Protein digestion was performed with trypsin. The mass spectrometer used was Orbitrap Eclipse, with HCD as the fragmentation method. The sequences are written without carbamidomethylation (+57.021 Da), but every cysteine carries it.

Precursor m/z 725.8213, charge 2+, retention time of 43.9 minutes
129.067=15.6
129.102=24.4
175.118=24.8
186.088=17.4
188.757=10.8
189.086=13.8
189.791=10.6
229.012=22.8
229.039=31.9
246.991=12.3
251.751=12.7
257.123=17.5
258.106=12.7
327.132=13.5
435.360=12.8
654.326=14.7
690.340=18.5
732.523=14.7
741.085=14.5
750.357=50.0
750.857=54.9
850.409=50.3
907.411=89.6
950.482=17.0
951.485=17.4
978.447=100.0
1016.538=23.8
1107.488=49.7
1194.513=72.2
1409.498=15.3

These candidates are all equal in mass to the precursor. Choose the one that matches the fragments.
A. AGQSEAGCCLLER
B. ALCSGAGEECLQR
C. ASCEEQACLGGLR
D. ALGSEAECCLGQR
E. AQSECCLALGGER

Best fit: A
Looking at matched b and y ions, we get 7 for A, 1 for B, 1 for C, 1 for D and 1 for E.

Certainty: 99%
Assigned peaks:
175.118,y1
907.411,y7
978.447,y8
1107.488,y9
1194.513,y10
129.067,b2
257.123,b3
327.132,b4-NH3
186.088,internal GQ
258.106,internal EAG